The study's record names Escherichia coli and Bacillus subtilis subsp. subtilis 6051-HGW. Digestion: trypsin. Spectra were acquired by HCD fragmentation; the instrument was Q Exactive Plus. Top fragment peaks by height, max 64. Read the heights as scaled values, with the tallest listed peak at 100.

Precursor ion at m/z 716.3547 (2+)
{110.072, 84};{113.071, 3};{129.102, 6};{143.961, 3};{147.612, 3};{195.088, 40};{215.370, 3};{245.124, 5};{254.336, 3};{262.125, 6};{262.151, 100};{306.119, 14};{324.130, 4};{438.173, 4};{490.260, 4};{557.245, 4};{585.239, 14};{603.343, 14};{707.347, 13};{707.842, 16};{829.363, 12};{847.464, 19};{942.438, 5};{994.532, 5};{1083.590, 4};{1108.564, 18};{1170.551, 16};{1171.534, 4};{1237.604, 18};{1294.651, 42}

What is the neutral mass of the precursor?
1430.695 Da, i.e. (m/z − 1.00728) × 2.

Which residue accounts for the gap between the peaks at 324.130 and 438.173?
The gap amounts to 114.043; the matching residue is asparagine (N) at residue mass 114.043.

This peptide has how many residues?
The peptide is 12 residues long.

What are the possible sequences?
* HGENFMILLDSR | near certain

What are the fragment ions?
- y2, 262.151
- y4, 490.260
- y5, 603.343
- y7, 847.464
- y8, 994.532
- y9, 1108.564
- y10, 1237.604
- y11, 1294.651
- b2, 195.088
- b3, 324.130
- b4, 438.173
- b5, 585.239
- b7, 829.363
- b8, 942.438
- b10, 1170.551
- y2-NH3, 245.124
- b3-H2O, 306.119
- a5, 557.245
- precursor-H2O++, 707.347
- precursor-NH3++, 707.842
- immonium H, 110.072

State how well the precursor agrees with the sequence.
Calculated m/z 716.3561 implies an error of -1.9 ppm.